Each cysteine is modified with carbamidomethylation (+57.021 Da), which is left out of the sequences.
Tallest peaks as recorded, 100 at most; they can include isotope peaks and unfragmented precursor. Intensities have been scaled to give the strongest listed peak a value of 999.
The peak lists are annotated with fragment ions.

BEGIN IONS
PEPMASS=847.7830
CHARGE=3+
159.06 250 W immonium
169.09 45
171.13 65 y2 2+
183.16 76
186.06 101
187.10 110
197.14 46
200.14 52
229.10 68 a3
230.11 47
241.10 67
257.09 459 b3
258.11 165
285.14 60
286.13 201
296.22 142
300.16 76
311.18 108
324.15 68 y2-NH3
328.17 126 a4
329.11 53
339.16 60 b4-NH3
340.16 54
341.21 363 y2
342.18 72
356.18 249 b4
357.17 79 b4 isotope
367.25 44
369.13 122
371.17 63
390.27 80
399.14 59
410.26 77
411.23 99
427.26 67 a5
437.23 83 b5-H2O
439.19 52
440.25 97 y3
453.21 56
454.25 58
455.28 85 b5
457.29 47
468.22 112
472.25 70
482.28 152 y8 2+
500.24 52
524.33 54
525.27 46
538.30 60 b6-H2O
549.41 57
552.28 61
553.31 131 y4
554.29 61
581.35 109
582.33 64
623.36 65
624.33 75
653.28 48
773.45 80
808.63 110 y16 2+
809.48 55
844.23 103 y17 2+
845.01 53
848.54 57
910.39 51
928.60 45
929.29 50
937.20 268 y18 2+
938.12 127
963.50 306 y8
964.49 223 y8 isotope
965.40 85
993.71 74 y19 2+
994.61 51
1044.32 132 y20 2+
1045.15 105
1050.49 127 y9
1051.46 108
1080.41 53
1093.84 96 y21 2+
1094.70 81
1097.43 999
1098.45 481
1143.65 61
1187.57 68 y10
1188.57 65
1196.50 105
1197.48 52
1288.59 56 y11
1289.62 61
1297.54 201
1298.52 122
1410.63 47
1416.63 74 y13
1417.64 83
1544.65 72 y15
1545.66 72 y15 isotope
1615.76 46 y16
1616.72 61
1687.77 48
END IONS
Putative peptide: AGQVVTIWAAGAGATHSPPTDLVWK(+8.01), confident
Molecular formula: C110[13C]6H177N29[15N]2O33 | Calculated mass: 2540.3267 Da | Bond coverage: 16 of 24 | From protein: Prelamin-A/C (LMNA, P02545) | Residues: 491-515 | Taxon: Homo sapiens | Neutral mass: 2540.327 Da | Residues the ladder does not order: A1-Q3, G11-A12, G13-A14, P18-D21, W24-K25

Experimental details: Taxon: Homo sapiens. Spectra from Orbitrap Fusion. Low-resolution MS/MS; allow 0.5 m/z on fragment masses.